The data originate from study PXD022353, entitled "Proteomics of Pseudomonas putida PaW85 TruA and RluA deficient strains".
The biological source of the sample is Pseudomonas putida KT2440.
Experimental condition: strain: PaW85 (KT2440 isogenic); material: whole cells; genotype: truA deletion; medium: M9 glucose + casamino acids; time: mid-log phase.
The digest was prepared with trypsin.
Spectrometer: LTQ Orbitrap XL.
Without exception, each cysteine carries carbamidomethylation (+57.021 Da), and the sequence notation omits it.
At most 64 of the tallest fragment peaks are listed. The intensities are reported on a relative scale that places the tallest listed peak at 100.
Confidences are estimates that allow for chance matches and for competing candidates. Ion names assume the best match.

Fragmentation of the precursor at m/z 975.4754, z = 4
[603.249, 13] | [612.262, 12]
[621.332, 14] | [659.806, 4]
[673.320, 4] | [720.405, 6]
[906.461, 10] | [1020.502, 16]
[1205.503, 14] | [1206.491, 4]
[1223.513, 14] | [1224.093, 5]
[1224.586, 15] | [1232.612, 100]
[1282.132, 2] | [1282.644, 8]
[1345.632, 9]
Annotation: 621.332 (y(5)), 720.405 (y(6)), 906.461 (y(8)), 1020.502 (y(9)), 1232.612 (y(22)²⁺), 1282.132 (y(23)²⁺), 1223.513 (b(12)), 1224.093 (y(22)-NH3²⁺), 1205.503 (b(12)-H2O), 1206.491 (b(12)-NH3), 1224.586 (y(22)-NH3²⁺ iso1)
Suggested sequence: SIGDGQGETYNTLVPAIENDRIYASDVNGEVFALDR
Reliability: 0.60
Also possible: other (0.40)